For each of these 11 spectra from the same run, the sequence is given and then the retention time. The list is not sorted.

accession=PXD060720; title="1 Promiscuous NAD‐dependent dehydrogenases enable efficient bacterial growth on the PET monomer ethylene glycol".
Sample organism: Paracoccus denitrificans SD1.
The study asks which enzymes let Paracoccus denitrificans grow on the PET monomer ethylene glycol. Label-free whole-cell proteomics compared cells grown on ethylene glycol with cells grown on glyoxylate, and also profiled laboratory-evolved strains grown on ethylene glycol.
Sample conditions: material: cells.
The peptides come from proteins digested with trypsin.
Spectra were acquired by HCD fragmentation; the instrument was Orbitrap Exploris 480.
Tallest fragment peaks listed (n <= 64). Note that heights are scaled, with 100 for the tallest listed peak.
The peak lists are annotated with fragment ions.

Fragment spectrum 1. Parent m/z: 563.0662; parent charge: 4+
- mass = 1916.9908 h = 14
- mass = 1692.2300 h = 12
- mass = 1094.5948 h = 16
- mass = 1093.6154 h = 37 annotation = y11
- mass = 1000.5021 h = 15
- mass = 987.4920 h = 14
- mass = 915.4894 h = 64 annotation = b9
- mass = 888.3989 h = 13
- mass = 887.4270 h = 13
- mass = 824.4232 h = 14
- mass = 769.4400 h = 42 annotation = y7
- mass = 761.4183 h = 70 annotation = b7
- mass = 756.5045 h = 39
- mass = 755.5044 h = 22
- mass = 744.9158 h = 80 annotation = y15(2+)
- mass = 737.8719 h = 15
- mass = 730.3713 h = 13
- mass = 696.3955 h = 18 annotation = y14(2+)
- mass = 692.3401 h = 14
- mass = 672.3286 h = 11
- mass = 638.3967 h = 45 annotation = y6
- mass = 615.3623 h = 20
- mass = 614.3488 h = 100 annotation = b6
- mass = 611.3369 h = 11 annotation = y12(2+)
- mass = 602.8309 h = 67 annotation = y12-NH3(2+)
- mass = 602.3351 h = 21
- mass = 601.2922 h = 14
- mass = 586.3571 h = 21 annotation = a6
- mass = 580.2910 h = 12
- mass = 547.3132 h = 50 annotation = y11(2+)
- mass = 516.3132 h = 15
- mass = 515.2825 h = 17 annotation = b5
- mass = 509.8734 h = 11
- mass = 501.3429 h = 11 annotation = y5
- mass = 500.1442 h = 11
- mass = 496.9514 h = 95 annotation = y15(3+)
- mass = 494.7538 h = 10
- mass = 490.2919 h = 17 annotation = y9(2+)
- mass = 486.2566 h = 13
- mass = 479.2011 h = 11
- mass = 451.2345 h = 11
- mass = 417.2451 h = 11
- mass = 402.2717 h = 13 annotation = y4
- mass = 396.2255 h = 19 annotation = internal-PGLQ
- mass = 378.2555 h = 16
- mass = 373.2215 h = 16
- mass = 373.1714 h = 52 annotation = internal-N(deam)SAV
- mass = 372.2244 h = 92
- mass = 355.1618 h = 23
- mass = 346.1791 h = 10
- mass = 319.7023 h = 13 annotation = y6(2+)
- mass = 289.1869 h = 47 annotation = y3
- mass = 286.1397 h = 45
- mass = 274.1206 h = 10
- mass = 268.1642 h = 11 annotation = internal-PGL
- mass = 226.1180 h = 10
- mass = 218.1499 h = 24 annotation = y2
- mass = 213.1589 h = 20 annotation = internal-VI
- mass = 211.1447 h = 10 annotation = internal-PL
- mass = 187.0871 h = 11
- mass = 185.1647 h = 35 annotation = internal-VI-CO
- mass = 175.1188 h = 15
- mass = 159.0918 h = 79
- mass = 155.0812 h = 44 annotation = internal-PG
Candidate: KIN(deam)SAVFPGLQGGPLMHVIAAK 0.95
Recorded at 86.1 min

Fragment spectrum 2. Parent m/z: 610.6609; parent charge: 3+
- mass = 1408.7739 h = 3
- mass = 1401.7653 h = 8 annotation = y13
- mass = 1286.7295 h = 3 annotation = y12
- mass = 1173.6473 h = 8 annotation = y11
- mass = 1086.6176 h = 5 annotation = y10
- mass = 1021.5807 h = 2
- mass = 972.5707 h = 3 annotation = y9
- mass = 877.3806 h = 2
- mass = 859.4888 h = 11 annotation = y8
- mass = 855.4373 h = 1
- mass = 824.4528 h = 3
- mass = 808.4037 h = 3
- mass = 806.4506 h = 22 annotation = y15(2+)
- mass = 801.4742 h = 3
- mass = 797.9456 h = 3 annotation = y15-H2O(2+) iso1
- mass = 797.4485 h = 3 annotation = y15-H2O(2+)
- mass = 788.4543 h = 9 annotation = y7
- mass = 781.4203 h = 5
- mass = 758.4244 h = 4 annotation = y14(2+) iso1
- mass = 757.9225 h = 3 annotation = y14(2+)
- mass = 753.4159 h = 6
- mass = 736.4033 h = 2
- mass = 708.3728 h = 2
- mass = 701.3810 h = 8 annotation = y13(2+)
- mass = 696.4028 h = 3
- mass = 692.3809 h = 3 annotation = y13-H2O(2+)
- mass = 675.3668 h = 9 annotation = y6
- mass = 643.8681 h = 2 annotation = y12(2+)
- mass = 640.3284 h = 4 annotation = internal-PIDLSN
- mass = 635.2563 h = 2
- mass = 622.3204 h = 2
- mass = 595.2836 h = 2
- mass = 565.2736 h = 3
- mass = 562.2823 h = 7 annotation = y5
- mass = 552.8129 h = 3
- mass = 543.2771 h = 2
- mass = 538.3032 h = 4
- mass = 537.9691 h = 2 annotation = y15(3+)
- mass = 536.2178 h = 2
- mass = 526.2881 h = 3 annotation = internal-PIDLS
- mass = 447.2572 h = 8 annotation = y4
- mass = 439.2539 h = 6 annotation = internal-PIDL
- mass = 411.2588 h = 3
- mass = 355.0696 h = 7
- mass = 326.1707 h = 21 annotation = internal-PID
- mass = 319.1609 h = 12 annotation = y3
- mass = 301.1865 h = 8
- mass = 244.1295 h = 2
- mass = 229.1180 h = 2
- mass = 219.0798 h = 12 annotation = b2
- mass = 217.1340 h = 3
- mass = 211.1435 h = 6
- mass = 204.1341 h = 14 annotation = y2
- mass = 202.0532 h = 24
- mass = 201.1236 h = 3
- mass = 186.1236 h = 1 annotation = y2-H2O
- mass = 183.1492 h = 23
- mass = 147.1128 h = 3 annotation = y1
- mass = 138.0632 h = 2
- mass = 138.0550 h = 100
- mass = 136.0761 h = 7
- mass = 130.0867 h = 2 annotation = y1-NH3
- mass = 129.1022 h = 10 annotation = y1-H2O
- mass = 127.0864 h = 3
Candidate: AM(ox)PIDLSNLALLDKN(deam)GK 0.99
Recorded at 74.6 min

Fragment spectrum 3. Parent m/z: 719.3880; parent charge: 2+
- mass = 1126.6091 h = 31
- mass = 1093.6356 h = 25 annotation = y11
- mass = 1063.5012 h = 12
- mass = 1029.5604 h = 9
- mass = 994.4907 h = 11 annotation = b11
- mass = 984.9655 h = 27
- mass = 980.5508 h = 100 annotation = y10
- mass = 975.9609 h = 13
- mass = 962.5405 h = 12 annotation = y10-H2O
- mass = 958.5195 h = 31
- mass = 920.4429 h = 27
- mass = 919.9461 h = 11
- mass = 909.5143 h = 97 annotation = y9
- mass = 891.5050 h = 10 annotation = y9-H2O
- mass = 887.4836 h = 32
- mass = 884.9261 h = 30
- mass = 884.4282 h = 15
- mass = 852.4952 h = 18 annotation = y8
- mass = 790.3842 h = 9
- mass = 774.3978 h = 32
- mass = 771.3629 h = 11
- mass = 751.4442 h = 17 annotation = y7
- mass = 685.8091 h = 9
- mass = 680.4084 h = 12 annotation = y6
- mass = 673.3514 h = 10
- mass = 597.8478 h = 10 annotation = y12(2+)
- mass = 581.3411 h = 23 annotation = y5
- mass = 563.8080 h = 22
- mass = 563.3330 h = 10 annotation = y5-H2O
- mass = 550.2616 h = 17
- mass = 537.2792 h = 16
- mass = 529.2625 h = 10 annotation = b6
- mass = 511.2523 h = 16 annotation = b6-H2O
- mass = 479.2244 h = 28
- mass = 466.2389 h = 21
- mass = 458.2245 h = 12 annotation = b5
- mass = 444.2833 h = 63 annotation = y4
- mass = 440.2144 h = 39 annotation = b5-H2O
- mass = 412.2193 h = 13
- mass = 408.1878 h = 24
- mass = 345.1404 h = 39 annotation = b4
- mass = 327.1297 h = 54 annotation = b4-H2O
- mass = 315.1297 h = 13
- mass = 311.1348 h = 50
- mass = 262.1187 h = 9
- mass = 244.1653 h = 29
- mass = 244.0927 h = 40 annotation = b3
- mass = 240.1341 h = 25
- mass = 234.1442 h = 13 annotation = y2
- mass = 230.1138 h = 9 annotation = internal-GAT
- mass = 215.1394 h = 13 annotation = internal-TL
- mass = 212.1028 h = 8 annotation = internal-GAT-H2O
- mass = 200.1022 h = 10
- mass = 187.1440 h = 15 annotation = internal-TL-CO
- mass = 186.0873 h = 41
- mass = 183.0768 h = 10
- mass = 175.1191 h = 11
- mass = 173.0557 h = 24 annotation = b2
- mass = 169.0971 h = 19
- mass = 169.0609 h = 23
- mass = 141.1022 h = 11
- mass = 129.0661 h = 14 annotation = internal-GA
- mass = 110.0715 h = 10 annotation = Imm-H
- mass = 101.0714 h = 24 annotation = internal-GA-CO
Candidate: N(deam)GATLAGTAVHPLSK 0.99
Recorded at 36.4 min

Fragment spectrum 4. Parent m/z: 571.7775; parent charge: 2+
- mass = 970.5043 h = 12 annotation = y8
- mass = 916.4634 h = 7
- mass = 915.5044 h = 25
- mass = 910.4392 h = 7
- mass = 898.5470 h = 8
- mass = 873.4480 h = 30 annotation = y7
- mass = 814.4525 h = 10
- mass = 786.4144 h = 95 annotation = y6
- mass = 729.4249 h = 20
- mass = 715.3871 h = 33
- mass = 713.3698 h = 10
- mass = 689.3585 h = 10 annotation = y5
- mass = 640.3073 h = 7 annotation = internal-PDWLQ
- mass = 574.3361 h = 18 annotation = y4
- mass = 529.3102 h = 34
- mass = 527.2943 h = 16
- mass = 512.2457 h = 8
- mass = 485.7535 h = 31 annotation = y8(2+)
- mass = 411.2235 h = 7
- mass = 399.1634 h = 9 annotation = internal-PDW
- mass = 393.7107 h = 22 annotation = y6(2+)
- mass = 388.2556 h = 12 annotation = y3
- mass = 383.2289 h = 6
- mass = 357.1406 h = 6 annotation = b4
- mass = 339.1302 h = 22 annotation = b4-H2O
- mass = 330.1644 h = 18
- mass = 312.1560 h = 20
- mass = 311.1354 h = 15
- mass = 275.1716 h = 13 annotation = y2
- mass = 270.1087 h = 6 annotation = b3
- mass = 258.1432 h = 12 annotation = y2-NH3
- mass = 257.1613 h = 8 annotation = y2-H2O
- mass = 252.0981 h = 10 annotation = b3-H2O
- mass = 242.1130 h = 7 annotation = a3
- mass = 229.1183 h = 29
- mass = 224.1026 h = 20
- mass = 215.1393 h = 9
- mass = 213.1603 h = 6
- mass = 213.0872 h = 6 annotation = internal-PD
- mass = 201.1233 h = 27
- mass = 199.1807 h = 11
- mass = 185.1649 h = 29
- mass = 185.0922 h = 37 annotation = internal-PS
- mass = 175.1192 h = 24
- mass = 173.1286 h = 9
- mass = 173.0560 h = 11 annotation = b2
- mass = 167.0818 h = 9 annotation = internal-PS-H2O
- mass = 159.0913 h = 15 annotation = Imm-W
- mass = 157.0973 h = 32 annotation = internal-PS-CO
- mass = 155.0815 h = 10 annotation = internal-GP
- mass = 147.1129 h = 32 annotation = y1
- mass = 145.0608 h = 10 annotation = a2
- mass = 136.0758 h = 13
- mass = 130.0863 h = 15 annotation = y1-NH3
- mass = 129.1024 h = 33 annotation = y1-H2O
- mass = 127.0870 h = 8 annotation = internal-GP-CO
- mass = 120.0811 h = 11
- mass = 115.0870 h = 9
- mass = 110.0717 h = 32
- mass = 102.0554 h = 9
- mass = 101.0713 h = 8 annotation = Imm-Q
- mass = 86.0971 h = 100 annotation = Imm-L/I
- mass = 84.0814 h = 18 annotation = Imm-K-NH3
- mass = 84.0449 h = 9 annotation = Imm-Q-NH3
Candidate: N(deam)GPSPDWLQK 0.98
Recorded at 48.3 min

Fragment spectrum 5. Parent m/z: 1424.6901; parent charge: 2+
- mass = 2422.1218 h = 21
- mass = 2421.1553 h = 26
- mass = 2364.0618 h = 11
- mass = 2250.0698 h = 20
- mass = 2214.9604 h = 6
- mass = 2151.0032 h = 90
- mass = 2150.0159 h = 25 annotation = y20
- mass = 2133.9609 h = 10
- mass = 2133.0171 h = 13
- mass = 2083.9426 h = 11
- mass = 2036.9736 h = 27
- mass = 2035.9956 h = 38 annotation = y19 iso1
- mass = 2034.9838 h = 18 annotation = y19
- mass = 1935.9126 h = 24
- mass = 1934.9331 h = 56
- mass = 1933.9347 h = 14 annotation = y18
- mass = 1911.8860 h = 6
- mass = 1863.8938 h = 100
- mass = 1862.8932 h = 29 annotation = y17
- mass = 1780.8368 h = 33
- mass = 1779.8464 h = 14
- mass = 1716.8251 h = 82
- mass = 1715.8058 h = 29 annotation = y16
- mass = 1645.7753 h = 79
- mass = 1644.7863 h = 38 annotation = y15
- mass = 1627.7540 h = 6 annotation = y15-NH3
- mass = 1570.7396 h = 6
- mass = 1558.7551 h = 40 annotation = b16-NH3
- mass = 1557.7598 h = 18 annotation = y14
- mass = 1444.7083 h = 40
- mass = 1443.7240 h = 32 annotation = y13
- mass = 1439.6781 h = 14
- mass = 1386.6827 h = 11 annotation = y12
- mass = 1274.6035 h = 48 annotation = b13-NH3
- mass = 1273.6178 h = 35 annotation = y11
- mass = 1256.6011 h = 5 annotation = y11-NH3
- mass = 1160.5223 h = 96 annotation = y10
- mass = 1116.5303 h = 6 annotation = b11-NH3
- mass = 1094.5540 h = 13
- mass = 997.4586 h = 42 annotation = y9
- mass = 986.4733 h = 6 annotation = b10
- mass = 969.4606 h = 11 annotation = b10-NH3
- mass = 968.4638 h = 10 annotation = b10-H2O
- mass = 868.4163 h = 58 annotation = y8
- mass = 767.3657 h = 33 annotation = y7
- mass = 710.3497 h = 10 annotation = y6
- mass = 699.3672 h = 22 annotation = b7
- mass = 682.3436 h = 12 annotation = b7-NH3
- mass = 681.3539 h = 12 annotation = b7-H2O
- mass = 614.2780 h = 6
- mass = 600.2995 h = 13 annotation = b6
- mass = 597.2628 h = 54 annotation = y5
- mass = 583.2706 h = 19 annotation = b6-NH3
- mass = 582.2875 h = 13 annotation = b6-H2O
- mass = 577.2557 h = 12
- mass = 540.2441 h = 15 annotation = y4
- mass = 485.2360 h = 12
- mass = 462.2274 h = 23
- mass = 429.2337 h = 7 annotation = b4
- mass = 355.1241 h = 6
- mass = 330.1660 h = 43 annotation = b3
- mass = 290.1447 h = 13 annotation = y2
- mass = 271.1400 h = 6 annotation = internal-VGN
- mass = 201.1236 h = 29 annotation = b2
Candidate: TVEVGNVDTAFASNGLIYETGLGSYDR 0.99
Recorded at 89.5 min

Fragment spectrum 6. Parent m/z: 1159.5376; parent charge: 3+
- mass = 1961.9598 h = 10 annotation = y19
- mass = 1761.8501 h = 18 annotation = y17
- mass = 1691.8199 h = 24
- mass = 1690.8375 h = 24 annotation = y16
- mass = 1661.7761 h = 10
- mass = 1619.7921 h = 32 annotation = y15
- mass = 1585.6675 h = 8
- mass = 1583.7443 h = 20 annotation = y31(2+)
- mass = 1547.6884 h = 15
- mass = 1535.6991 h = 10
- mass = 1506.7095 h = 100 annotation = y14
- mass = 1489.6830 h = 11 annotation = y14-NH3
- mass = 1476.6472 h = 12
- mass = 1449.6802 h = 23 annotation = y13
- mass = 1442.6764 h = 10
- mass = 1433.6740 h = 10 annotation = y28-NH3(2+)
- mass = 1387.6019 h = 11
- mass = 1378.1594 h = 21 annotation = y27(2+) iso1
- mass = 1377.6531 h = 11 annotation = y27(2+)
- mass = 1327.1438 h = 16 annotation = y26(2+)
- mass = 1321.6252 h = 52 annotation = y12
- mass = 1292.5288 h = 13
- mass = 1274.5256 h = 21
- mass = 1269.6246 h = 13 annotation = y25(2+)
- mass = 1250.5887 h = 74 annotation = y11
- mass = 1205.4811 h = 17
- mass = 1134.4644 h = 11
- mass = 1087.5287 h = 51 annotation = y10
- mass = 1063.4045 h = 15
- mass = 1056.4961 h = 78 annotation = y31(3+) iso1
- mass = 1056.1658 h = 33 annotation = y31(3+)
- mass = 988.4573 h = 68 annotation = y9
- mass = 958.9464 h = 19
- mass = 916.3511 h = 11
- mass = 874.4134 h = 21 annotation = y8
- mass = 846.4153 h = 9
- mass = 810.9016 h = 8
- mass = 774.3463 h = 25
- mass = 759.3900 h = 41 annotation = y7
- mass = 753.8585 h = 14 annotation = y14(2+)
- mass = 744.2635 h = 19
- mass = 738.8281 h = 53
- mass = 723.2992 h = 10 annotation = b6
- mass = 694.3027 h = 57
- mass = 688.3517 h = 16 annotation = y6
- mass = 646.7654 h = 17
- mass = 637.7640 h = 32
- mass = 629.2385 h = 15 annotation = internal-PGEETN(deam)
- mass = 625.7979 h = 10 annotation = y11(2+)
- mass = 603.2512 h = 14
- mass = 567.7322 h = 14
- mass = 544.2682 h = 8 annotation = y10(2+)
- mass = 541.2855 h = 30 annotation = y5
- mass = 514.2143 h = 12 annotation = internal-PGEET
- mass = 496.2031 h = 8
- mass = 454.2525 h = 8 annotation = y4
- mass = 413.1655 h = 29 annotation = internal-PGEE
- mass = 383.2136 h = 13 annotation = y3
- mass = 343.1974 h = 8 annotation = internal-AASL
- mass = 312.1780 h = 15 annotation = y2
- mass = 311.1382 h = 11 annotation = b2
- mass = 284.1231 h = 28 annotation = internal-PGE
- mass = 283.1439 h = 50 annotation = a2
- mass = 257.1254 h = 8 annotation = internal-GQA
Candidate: FYPGEETN(deam)DATFAASLAALGQAYVNDAFSAAHR 0.98
Recorded at 116.6 min

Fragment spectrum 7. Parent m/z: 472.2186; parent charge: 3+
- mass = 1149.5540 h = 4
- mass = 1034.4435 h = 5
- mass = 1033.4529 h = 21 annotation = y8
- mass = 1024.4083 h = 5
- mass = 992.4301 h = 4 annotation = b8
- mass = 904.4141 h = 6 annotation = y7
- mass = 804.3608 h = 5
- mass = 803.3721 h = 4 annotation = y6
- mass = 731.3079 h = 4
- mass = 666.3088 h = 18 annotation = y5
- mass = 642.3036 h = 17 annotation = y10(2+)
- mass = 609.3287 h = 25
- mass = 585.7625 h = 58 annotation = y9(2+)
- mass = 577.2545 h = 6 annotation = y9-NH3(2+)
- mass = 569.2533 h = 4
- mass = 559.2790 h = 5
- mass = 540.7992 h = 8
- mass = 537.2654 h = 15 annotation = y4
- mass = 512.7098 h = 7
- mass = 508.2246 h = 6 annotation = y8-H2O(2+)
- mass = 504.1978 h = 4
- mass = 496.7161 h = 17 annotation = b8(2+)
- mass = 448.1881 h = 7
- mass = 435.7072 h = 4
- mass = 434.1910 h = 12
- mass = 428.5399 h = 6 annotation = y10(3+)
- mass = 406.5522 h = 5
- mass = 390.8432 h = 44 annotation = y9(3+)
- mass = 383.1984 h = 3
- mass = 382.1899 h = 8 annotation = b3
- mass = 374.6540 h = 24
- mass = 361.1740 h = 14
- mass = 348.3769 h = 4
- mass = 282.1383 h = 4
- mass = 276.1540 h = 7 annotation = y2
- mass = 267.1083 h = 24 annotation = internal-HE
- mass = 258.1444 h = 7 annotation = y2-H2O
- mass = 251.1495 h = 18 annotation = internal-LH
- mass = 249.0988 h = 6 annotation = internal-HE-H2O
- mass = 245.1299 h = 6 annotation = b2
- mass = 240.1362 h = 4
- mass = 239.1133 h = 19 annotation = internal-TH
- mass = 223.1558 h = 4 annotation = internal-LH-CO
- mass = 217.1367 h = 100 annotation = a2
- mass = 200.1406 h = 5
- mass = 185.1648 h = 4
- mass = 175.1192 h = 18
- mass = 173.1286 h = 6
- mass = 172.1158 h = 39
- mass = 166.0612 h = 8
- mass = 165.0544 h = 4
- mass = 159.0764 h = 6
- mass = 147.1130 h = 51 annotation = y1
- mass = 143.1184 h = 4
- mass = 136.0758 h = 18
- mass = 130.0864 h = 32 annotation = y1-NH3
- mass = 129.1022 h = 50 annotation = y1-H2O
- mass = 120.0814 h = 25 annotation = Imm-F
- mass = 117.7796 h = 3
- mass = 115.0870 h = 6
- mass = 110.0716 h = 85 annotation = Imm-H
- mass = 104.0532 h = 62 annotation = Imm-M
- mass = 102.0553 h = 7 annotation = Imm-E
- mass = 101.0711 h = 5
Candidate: MLHETHENFEK 0.99
Recorded at 16.2 min

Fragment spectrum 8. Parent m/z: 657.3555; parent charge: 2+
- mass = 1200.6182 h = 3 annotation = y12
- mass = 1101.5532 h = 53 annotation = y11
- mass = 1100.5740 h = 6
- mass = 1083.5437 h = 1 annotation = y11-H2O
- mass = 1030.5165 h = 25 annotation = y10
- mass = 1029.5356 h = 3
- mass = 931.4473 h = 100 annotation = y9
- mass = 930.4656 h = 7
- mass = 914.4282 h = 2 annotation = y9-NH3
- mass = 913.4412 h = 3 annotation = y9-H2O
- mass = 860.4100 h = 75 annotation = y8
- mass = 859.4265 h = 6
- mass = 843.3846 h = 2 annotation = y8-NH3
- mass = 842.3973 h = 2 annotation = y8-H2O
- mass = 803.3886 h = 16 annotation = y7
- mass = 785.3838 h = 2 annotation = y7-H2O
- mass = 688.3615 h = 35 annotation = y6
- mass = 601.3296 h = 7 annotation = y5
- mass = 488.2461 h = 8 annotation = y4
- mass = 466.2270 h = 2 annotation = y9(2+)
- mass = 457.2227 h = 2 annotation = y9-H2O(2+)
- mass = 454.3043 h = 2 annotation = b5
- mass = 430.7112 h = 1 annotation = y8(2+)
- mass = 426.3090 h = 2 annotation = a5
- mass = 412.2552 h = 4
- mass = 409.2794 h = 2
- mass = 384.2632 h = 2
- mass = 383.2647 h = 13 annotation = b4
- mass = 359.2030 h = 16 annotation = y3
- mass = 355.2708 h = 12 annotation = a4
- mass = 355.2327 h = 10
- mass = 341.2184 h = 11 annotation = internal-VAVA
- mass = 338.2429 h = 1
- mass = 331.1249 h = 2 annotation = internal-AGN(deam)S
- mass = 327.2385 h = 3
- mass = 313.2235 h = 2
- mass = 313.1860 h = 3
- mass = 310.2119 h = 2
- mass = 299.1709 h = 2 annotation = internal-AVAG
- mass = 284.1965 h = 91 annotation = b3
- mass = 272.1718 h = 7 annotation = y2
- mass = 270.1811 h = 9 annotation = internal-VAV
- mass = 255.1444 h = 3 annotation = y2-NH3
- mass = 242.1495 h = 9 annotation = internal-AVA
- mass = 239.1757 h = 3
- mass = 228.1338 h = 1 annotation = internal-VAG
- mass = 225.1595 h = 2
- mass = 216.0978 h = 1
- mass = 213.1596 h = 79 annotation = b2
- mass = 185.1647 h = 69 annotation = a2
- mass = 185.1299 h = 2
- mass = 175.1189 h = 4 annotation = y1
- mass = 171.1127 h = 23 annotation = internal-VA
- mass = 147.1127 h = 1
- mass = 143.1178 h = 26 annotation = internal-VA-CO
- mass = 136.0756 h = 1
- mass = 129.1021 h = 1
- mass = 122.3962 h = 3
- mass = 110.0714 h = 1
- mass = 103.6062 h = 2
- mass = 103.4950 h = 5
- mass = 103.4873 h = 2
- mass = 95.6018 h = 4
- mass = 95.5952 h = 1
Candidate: IVAVAGN(deam)SIESPR 0.99
Recorded at 35.7 min

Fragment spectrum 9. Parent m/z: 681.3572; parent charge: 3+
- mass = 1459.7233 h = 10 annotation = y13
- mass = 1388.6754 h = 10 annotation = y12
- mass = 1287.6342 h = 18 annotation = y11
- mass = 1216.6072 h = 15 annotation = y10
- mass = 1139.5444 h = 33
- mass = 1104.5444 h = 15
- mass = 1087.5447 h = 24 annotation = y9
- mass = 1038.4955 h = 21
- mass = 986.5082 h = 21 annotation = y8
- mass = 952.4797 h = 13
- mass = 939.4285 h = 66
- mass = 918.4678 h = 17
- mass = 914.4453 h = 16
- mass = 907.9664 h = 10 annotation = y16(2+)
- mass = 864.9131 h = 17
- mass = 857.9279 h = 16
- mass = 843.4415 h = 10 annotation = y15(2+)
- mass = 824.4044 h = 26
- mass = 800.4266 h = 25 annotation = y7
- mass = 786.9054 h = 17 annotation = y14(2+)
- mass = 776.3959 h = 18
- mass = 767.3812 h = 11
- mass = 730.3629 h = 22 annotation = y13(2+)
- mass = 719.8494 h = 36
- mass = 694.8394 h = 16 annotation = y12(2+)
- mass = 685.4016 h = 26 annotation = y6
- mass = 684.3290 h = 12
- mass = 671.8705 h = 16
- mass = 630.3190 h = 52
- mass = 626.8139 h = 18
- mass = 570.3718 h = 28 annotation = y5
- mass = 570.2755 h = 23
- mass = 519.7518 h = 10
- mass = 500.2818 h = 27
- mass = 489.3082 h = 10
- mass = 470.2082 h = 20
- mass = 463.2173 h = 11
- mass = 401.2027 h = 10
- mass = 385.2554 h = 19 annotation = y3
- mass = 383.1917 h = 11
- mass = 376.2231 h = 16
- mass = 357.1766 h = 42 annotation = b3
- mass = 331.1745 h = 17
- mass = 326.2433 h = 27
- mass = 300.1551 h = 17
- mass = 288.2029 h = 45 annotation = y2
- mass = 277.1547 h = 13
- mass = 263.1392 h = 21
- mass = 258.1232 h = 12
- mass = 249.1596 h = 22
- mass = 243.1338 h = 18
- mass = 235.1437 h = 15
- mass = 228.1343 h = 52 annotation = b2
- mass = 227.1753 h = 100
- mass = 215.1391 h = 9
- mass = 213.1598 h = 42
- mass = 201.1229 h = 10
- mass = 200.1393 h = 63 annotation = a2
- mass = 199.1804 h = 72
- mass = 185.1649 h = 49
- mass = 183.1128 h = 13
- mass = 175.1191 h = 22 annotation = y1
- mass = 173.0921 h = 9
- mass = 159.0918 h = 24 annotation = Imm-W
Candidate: NLELLATAETWDN(deam)GKPIR 0.99
Recorded at 76.9 min

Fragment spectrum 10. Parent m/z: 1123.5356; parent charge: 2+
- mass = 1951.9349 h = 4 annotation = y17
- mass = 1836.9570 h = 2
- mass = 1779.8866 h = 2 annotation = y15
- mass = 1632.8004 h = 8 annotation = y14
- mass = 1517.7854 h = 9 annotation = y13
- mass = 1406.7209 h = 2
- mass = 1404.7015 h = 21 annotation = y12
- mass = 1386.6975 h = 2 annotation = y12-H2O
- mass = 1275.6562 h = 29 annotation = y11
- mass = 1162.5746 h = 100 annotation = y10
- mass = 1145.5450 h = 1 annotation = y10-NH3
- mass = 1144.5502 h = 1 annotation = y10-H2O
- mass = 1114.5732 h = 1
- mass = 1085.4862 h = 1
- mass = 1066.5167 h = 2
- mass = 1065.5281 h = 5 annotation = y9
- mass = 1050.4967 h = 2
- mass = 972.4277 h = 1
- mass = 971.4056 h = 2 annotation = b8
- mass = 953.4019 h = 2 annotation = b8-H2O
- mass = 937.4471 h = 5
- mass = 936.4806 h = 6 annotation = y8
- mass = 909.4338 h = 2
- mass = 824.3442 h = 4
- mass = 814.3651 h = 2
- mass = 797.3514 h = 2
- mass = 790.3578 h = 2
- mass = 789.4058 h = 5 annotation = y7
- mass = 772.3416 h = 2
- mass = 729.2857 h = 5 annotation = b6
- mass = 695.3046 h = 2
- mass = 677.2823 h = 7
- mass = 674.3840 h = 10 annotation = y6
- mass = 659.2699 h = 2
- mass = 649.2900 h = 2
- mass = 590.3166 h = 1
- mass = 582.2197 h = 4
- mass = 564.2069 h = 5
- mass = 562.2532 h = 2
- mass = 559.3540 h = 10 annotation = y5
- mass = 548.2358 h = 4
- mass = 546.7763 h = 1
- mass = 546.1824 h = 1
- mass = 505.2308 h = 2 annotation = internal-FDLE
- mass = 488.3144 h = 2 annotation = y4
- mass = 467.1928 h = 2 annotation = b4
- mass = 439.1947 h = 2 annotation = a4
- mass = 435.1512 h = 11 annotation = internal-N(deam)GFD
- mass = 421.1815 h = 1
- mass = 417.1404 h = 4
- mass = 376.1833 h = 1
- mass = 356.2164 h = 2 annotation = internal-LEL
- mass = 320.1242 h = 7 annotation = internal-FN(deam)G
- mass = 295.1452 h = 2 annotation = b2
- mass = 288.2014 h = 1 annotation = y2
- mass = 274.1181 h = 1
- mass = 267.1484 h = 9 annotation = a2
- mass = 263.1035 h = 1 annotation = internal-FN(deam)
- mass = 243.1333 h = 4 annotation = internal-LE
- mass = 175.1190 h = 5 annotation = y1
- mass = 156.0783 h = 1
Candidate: FFN(deam)GFDLELPEFDDASILR 0.95
Recorded at 111.0 min

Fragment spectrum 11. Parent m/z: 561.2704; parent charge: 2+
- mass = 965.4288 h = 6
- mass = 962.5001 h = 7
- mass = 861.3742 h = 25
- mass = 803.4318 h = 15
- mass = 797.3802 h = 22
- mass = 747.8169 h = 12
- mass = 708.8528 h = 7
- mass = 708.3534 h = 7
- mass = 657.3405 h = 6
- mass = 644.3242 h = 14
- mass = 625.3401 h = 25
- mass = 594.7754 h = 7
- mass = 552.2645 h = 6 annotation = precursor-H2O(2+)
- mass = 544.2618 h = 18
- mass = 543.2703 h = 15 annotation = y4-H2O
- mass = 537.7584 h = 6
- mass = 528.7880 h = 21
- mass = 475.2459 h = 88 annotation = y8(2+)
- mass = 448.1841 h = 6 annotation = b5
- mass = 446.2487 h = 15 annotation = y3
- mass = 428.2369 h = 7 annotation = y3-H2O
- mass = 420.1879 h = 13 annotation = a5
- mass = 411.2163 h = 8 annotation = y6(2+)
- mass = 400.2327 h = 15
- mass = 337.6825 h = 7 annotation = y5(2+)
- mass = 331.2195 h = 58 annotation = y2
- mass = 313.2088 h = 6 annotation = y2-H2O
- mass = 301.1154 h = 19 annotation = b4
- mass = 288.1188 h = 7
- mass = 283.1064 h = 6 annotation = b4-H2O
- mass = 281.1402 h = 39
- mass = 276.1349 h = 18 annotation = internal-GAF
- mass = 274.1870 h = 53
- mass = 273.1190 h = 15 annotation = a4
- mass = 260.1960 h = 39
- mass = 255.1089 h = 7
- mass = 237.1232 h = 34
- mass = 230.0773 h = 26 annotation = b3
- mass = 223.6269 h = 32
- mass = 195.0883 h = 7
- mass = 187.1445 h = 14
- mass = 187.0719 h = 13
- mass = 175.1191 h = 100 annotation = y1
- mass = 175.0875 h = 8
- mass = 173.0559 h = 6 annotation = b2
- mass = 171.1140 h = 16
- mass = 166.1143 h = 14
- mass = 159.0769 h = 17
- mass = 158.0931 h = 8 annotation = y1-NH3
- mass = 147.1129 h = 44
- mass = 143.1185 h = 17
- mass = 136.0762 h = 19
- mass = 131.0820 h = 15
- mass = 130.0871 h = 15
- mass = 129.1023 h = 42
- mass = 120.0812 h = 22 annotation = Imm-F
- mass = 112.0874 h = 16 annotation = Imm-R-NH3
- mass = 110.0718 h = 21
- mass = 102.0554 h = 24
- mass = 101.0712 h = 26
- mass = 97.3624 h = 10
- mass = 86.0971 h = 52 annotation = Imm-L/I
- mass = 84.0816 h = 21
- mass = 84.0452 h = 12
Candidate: GDGAFLN(deam)DRR 0.98
Recorded at 22.7 min